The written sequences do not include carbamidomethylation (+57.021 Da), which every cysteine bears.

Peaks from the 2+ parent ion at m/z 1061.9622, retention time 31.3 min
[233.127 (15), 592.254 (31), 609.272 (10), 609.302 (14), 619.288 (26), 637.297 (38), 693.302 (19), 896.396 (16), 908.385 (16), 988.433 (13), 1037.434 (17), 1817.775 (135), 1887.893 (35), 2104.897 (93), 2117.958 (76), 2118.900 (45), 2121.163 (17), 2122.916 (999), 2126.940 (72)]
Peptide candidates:
1) FGTPYAGGYSVDTNTGAECR (prob. 90%)
PTMs: only the fixed ones
Molecular formula: C90H131N25O33S
Calculated monoisotopic mass: 2121.9062 Da
Backbone bonds with an ion: 6 of 19
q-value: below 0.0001
Protein: 17 kDa surface antigen (osrP, A0A0H3C4U7)
Residues: 196-215
Species: Caulobacter vibrioides
Stretches of unproven order: G2-T3, P4-A6, G7-D12, T13-N14, G16-R20
Peak assignments: 592.254 (y5), 609.302 (a6), 619.288 (b6-H2O), 637.297 (b6), 693.302 (y6), 896.396 (b9-H2O), 908.385 (y8), 988.433 (y19++), 1817.775 (y17), 2122.916 (prec)

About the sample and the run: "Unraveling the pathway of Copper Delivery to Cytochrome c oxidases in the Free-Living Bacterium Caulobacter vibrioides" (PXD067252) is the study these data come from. Sample origin: Caulobacter vibrioides NA1000. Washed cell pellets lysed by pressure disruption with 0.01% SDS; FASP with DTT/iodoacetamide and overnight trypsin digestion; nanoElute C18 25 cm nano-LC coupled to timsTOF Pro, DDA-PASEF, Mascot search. The sample: strain: NA1000; material: whole cells. Protease for the digest: trypsin. MS used: timsTOF Pro.